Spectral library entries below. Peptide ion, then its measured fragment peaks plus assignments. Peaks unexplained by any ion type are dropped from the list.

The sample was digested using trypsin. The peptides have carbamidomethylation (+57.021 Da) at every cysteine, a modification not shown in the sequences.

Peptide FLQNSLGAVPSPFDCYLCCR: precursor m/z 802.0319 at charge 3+
	1474.579 = 1000 = y_11
	931.358 = 898 = y_6
	1046.379 = 864 = y_7
	1290.501 = 835 = y_9
	737.796 = 757 = y_11(2+)
	1193.450 = 708 = y_8
	495.177 = 534 = y_3
	608.259 = 514 = y_4
	771.325 = 417 = y_5
	930.502 = 354 = b_9
	831.430 = 324 = b_8
	814.408 = 314 = b_8-17
	1377.533 = 274 = y_10
	913.485 = 255 = b_9-17
	360.155 = 190 = PFD internal
	335.151 = 172 = y_2
	1456.582 = 151 = y_11-18
	760.391 = 150 = b_7
	796.370 = 148 = parent-17(3+)
	1573.662 = 138 = y_12
	389.220 = 119 = b_3
	590.285 = 116 = b_5
	912.500 = 114 = b_9-18
	743.376 = 107 = b_7-17
	813.431 = 105 = b_8-18
	689.273 = 88 = y_10(2+)
	573.274 = 87 = b_5-17
	686.349 = 86 = b_6-17
	120.080 = 82 = imm F
	233.167 = 68 = a_2
	520.187 = 68 = PFDC internal
	728.792 = 59 = y_11-18(2+)
	503.260 = 58 = b_4
	261.157 = 57 = b_2
	185.091 = 55 = PS internal
Certainty: confident, 99%

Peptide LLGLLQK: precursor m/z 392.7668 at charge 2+
	558.360 = 1000 = y_5
	784.534 = 407 = parent
	199.178 = 267 = a_2
	671.451 = 227 = y_6
	227.174 = 101 = b_2
	388.260 = 59 = y_3
	284.195 = 56 = b_3
	258.145 = 54 = y_2-17
	275.177 = 44 = y_2
	501.339 = 42 = y_4
	147.115 = 24 = y_1
	336.231 = 12 = y_6(2+)
	510.357 = 12 = b_5
	369.288 = 12 = a_4
	397.274 = 12 = b_4
	654.424 = 10 = y_6-17
Certainty: confident, 98%

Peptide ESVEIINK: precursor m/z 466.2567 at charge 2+
	616.365 = 1000 = y_5
	487.324 = 774 = y_4
	374.242 = 766 = y_3
	261.154 = 743 = y_2
	427.182 = 560 = b_4-18
	540.266 = 450 = b_5-18
	715.432 = 398 = y_6
	598.352 = 280 = y_5-18
	298.139 = 279 = b_3-18
	244.132 = 122 = y_2-17
	129.104 = 119 = y_1-18
	653.353 = 116 = b_6-18
	802.465 = 109 = y_7
	199.072 = 102 = b_2-18
	147.115 = 95 = y_1
	217.082 = 67 = b_2
	102.056 = 60 = a_1
	342.205 = 58 = VEI internal
	228.136 = 42 = IN internal
Certainty: confident, 99%

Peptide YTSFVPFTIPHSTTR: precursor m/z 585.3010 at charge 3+
	1156.611 = 1000 = y_10
	237.124 = 510 = a_2
	346.177 = 500 = PFT internal
	912.486 = 466 = y_8
	1059.550 = 315 = y_9
	334.143 = 276 = b_3-18
	136.077 = 258 = imm Y
	1489.778 = 243 = y_13
	811.451 = 207 = y_7
	464.246 = 191 = y_4
	318.142 = 190 = TSF-18 internal
	698.355 = 189 = y_6
	580.273 = 174 = b_5-18
	628.337 = 174 = y_11(2+)
	120.080 = 137 = imm F
	601.308 = 128 = y_5
	336.157 = 128 = TSF internal
	265.115 = 122 = b_2
	681.328 = 109 = y_6-17
	435.221 = 104 = TSFV internal
	481.210 = 94 = b_4-18
	377.212 = 88 = y_3
	175.120 = 87 = y_1
Certainty: confident, 99%